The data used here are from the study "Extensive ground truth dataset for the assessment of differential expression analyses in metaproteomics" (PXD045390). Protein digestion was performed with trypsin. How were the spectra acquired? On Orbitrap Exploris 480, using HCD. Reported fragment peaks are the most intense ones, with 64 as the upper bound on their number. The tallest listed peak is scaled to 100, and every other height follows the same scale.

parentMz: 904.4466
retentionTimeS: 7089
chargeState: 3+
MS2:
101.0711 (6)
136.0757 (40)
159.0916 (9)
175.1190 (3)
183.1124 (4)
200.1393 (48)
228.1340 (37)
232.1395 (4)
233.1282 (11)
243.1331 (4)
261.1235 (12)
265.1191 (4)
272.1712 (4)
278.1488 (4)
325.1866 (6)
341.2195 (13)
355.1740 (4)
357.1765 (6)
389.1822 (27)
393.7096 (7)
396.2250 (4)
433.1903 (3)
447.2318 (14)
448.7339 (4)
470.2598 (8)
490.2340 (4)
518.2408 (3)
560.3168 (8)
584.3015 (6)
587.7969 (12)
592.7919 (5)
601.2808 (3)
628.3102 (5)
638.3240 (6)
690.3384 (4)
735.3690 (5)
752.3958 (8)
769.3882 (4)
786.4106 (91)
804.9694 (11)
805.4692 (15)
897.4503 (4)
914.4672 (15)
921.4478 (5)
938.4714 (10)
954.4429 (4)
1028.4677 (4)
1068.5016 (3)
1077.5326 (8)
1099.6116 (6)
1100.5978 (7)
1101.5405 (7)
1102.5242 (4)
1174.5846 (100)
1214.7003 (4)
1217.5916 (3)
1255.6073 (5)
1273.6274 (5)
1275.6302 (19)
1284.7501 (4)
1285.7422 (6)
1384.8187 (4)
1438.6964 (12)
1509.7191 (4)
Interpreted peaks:
- y1+ +R, 175.1190
- y2+ +G, 232.1395
- y4+ +SQ, 447.2318
- y5+ +I, 560.3168
- y7+ +PE, 786.4106
- y7++, 393.7096
- y8+ +Q, 914.4672
- y9+ +Y, 1077.5326
- y10+ +P, 1174.5846
- y10++, 587.7969
- y11+ +T, 1275.6302
- y11++, 638.3240
- y12+ +Y, 1438.6964
- y13+ +A, 1509.7191
- b2+ +NI, 228.1340
- b3+ +L, 341.2195
- b4+ +E, 470.2598
- b5+ +N, 584.3015
- b7+ +PA, 752.3958
- b8+ +W, 938.4714
- b9+ +Y, 1101.5405
- b11+ +TA, 1273.6274
- y7-NH3+, 769.3882
- y8-NH3+, 897.4503
- y8-H2O++, 448.7339
- b7-NH3+, 735.3690
- b8-NH3+, 921.4478
- b11-H2O+, 1255.6073
- a2+, 200.1393
- PY-CO internal, 233.1282
- LE internal, 243.1331
- PY internal, 261.1235
- YT internal, 265.1191
- PAW internal, 355.1740
- LEN internal, 357.1765
- PYQ internal, 389.1822
- PAWY internal, 518.2408
- Imm-Q, 101.0711
- Imm-Y, 136.0757
- Imm-W, 159.0916
Sequence: NILENPAWYTAYTPYQPEISQGR
Certainty: high
Competing matches: -
Modified residues: none; Formula: C124H179N31O38; Backbone bonds with an ion: 18 of 22; Observed mass: 2710.318 Da; Order not shown by the fragments: N1-I2, P6-A7, P17-E18, S20-Q21